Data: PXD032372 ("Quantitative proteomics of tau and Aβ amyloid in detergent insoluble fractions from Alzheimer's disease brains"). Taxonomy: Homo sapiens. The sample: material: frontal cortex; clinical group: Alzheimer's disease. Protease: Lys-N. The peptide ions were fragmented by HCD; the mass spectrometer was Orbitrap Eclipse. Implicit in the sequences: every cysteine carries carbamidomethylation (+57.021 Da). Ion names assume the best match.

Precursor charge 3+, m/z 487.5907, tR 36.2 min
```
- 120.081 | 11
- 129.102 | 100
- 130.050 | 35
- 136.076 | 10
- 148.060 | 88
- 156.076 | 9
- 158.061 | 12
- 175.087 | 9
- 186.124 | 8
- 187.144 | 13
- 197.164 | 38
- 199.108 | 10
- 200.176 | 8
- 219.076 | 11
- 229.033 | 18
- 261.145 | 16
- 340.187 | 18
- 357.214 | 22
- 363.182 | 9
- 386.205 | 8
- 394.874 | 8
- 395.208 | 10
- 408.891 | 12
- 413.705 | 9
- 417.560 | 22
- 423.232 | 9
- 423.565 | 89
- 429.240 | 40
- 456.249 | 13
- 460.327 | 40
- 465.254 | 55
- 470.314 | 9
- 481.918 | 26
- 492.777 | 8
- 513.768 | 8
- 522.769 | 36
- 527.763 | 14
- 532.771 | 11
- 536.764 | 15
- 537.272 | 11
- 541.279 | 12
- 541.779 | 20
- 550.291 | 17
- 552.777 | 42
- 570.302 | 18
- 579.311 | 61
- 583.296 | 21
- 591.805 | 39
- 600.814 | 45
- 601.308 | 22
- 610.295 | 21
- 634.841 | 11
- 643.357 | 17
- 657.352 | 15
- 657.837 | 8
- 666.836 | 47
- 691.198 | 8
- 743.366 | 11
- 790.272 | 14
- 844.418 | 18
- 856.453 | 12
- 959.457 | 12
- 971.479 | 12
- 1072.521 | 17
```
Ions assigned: 148.060 y1 +E, 261.145 y2 +I, 552.777 y9++, 610.295 y10++ +D, 666.836 y11++ +L, 357.214 b3 +KLD, 856.453 b7, 492.777 b8++ +K, 550.291 b9++ +D, 600.814 b10++ +T, 657.352 b11++ +I, 130.050 y1-H2O, 657.837 y11-H2O++, 340.187 b3-NH3, 541.779 b9-NH3++, 591.805 b10-H2O++, 481.918 precursor-NH3+++
Possible peptides:
1. KLDLRDDKDTIE (prob. 99%)
Modifications: none | Theoretical neutral mass: 1459.7518 Da | Explained intensity: 34% | Backbone bonds with an ion: 8 of 11 | Measured neutral mass: 1459.750 Da | Order not fixed by the main ion series: L4-D7